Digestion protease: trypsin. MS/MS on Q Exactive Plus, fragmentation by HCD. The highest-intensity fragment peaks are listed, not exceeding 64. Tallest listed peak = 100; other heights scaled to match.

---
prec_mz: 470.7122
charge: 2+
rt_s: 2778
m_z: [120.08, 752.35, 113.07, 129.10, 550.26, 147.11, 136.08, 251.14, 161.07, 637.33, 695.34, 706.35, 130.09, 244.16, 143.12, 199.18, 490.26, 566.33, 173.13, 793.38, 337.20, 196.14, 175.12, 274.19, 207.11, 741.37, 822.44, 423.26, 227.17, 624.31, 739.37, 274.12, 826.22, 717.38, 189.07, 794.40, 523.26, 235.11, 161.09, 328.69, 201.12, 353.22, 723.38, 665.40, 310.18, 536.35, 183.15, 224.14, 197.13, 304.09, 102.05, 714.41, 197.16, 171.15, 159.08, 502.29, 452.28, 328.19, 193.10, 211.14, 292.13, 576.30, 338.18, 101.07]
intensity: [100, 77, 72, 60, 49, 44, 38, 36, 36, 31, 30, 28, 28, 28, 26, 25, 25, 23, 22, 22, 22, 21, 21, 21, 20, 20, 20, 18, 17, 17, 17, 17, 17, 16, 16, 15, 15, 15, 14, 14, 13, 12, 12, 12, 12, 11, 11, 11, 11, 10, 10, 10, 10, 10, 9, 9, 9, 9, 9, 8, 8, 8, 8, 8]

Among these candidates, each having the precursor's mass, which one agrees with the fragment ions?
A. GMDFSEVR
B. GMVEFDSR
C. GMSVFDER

A fits best. b and y ions matched in the spectrum: 7 for A, 3 for B and 3 for C.

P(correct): 98%
Annotation: 102.05 imm. E; 120.08 imm. F; 161.07 a_2; 175.12 y_1; 189.07 b_2; 274.19 y_2; 304.09 b_3; 490.26 y_4; 637.33 y_5; 752.35 y_6